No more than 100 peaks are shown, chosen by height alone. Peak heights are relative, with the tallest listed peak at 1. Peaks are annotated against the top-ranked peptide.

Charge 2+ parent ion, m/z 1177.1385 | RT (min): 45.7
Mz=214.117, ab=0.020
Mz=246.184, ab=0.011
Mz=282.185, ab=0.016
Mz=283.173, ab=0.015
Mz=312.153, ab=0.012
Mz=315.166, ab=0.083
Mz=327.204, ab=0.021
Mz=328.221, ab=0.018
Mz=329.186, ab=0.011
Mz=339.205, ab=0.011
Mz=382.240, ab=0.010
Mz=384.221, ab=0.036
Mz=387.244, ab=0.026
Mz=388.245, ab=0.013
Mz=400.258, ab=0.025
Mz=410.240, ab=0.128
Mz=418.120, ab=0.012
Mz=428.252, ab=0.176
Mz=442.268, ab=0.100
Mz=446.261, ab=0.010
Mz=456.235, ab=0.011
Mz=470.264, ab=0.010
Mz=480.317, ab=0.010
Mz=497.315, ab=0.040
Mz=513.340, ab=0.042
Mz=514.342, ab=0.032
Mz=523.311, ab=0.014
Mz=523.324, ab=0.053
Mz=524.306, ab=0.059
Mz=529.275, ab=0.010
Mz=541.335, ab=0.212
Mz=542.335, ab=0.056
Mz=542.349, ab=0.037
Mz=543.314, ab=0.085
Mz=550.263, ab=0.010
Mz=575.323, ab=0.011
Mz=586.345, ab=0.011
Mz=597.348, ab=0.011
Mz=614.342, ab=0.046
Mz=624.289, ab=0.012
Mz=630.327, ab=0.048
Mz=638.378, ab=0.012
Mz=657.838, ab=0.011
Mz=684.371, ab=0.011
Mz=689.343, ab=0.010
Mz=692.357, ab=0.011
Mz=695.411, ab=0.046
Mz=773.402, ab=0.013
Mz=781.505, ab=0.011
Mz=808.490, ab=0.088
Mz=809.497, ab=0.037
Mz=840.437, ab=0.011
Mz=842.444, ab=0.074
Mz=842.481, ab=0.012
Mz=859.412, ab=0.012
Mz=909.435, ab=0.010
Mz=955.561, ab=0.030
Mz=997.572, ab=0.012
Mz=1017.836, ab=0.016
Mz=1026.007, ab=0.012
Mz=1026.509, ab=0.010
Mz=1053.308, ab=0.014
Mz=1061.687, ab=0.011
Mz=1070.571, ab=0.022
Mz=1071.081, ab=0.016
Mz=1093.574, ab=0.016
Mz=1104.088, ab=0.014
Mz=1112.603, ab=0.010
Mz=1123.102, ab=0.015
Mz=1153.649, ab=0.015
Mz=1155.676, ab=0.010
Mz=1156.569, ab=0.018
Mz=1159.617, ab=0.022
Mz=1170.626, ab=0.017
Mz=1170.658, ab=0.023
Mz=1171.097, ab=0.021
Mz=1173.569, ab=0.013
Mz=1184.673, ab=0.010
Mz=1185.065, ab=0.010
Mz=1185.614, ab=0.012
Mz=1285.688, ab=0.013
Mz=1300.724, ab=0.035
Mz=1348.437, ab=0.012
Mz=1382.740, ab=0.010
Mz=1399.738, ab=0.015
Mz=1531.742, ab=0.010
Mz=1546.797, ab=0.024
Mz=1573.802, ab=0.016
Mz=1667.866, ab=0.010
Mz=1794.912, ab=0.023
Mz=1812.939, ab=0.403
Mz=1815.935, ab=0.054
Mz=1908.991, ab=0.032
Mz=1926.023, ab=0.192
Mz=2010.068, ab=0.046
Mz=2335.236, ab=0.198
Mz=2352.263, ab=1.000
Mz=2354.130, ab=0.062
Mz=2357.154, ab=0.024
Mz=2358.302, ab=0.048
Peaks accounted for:
ion	m/z
y2 +VK	246.18
y4 +EA	446.26
y5 +P	543.31
y6 +A	614.34
y8 +NN	842.44
y14^2	773.40
y17 +PGI	1812.94
y18 +L	1926.02
y20^2 +TI	1070.57
b2 +VN	214.12
b3 +T	315.17
b4 +I	428.25
b5 +L	541.34
b6 +P	638.38
b7 +G	695.41
b8 +I	808.49
b9 +F	955.56
b11 +NT	1170.66
y17-H2O	1794.91
y18-NH3	1908.99
b4-H2O	410.24
b5-H2O	523.32
b5-NH3	524.31
b11-NH3	1153.65
a4	400.26
a5	513.34
internal TIL	328.22
internal NTIL	442.27
internal PGIFN	529.28
internal PGIFNT	630.33
b5 13C	542.34
b8 13C	809.50
y20^2 13C	1071.08
Proposed sequence: VNTILPGIFNTPLMNNAPEAVK
P(correct): 99%
Alternatives: n/a
Modifications: none
Elemental formula: C106H173N27O31S
Intensity explained: 49%
Cleavages seen: 14 of 21
From protein: 3-hydroxyacyl CoA dehydrogenase (CCNA_00123, A0A0H3C4J0)
Protein's organism: Caulobacter vibrioides
Measured neutral mass: 2352.262 Da
Order not shown by the fragments: V1-N2, N10-T11, P12-M14, E19-A20, V21-K22

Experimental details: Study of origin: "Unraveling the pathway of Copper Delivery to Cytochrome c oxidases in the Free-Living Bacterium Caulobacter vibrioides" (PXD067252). The material is from Caulobacter vibrioides NA1000. Experimental condition: strain: NA1000; material: whole cells. The proteins had been digested by trypsin. Acquired on timsTOF Pro.